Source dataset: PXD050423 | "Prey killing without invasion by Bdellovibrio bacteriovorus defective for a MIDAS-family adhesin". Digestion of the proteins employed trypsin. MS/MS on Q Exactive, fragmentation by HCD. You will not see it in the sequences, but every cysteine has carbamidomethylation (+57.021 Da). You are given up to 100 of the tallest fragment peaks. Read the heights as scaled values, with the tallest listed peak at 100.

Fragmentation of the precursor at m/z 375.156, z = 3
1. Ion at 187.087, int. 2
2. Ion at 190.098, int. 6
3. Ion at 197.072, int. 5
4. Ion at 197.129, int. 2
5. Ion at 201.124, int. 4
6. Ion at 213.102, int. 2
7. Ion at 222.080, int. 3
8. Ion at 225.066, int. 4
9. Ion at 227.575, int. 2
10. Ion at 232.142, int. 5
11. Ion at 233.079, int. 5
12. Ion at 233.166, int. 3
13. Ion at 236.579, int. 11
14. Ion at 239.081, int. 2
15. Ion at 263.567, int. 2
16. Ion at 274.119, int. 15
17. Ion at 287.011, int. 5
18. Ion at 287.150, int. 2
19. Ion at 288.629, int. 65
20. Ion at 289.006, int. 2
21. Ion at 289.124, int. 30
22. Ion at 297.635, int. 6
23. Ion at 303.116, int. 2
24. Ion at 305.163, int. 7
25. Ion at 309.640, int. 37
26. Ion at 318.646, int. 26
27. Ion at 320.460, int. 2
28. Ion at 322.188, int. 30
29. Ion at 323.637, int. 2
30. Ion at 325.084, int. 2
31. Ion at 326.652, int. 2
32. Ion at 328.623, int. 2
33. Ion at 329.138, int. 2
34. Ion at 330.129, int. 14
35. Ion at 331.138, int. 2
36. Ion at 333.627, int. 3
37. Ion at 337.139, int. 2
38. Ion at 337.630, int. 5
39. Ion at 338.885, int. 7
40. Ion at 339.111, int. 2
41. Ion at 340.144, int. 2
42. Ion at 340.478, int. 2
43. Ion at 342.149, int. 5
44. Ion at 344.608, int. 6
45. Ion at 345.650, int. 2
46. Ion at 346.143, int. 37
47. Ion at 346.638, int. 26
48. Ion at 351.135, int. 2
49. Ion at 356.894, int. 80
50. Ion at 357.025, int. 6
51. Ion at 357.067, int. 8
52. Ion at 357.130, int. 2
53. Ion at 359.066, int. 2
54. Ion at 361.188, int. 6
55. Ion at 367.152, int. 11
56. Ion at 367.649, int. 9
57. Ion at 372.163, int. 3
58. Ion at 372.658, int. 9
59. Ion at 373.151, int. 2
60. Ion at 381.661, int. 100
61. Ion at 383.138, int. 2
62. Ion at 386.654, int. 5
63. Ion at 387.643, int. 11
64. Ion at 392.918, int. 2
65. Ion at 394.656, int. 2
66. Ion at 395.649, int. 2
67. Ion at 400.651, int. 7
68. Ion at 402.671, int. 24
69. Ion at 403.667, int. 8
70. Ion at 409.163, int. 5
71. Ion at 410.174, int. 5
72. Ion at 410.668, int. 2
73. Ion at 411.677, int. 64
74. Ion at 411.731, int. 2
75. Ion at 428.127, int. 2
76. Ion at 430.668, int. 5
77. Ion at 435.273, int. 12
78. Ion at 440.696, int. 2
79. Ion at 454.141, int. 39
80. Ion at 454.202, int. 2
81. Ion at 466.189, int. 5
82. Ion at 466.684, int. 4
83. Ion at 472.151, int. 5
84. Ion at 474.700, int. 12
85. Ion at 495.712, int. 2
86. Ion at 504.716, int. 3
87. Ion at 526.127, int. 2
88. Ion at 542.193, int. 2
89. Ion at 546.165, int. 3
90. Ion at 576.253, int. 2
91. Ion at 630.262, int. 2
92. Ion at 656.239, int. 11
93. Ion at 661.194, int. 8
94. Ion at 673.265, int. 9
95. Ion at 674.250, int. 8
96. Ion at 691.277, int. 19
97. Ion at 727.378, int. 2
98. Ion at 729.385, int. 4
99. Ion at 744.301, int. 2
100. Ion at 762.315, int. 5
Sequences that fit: {"DWADYLFR + a calcium ion in place of two protons (+37.947 Da) (site open)": "highly likely, 90%"}
Annotation:
| m/z | ion |
|---|---|
| 274.119 | a2 |
| 305.163 | y2-NH3 |
| 322.188 | y2 |
| 367.152 | y5-H2O(2+) |
| 367.649 | y5-NH3(2+) |
| 373.151 | b3 |
| 402.671 | y6-H2O(2+) |
| 411.677 | y6(2+) |
| 435.273 | y3 |
| 495.712 | y7-H2O(2+) |
| 504.716 | y7(2+) |
| 526.127 | b4 |